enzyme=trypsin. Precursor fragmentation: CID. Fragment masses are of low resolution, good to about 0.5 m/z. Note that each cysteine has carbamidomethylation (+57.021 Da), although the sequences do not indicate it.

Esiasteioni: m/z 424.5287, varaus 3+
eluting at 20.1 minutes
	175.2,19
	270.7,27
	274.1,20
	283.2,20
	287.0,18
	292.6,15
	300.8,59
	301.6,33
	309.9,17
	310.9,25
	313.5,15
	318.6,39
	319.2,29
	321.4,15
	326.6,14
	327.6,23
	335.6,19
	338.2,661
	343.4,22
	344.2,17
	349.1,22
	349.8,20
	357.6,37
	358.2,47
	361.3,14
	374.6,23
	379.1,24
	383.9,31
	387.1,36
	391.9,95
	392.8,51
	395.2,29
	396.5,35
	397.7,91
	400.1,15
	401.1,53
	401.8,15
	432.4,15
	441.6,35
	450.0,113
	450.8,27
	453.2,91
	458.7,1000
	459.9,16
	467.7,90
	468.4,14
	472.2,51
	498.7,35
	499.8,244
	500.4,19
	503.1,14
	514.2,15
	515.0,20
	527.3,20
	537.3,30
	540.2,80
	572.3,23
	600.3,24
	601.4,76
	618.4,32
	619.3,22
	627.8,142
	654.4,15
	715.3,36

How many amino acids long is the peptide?
10 residues in total.

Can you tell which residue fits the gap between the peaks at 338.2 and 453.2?
Observed difference: 115.0. Matching residue: aspartate (D). Residue mass: 115.0.

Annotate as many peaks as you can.
  338.2 y(2)
  453.2 y(3)
  540.2 y(4)
  391.9 y(6)^2
  498.7 y(8)^2
  572.3 y(9)^2
  618.4 b(5)
  467.7 b(8)^2
  472.2 b(4)-NH3
  458.7 b(8)-H2O^2

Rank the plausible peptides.
QFRGENSDYR
Certainty: firm, 99%

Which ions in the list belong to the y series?
y2, y3, y4, y6, y8 and y9.

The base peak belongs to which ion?
The ion b(8)-H2O^2 gives the peak at m/z 458.7; it corresponds to the first 8 residues (QFRGENSD), charge 2+ after loss of water.